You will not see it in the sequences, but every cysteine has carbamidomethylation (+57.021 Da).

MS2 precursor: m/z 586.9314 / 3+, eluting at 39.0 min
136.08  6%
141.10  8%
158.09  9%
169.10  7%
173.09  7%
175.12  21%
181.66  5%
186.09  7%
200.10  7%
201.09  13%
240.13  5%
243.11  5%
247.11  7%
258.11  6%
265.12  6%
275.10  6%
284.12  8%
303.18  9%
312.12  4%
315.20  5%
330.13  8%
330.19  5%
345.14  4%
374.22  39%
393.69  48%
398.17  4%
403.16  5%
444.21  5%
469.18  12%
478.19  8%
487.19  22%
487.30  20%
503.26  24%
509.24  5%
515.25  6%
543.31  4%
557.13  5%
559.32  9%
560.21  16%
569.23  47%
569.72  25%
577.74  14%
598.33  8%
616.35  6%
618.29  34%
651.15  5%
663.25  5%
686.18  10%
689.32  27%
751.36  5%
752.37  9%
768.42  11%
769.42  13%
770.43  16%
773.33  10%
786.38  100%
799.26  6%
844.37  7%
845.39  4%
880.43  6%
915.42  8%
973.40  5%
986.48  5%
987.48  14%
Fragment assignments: y1 at 175.12, y4 at 374.22, y5 at 503.26, y6 at 618.29, y7 at 689.32, y8 at 786.38, y8^2 at 393.69, y9 at 915.42, b5 at 444.21, b6 at 515.25, b8 at 773.33, b9 at 844.37, y1-17 at 158.09, b2-18 at 169.10, b3-18 at 240.13, int. EA-28 at 173.09, int. GAA at 200.10, int. EA at 201.09, int. AGE at 258.11, int. PAD at 284.12, int. EAE-18 at 312.12, int. EAE at 330.13, int. SAGE at 345.14
Candidate sequences:
1. VSAGEAEEAEPADEGAAR (prob. 0.99)
Modified residues: none
Monoisotopic mass: 1757.7704 Da
Error: +1.1 ppm
Explained intensity: 51%
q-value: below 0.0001
Observed mass: 1757.772 Da
Order not fixed by the main ion series: V1-E5, G15-A17

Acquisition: The material is from Mycobacterium tuberculosis H37Rv. The proteins had been digested by trypsin. The measurements were made on Orbitrap Eclipse.